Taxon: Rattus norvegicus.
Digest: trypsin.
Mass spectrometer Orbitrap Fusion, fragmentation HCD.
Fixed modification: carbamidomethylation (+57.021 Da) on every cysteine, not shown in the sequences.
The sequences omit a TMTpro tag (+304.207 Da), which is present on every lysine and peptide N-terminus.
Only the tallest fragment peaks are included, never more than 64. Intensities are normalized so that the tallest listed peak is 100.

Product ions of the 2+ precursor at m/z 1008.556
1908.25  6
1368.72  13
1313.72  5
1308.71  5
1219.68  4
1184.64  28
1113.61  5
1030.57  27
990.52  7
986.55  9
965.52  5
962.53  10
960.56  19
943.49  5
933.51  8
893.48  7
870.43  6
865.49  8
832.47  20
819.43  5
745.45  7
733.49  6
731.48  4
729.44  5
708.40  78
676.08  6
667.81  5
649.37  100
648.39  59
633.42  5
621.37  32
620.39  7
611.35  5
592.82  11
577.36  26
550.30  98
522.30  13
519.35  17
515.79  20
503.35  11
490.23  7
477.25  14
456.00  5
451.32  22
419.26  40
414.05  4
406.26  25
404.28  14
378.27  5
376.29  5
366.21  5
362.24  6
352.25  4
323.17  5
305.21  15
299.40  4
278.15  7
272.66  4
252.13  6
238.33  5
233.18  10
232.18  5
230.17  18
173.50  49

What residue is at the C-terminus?
K, that is, lysine.

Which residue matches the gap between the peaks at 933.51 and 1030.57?
The spacing comes out at 97.06. That corresponds to proline (P), residue mass 97.05.

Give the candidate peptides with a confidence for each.
TLEPSPGPPQPCK
Confidence: 99%

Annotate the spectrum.
internal-PGP = 252.13 | intact tag = 305.21 | internal-PPQ = 323.17 | a(1) = 378.27 | b(1) = 406.26 | y(1) = 451.32 | internal-PGPPQ = 477.25 | y(6)^2 = 515.79 | b(2) = 519.35 | y(8)^2 = 592.82 | y(2) = 611.35 | a(3) = 620.39 | b(3) = 648.39 | y(3) = 708.40 | b(4) = 745.45 | y(4)-17 = 819.43 | b(5) = 832.47 | y(5) = 933.51 | b(7) = 986.55 | y(6) = 1030.57 | y(8) = 1184.64 | b(10) = 1308.71 | y(10) = 1368.72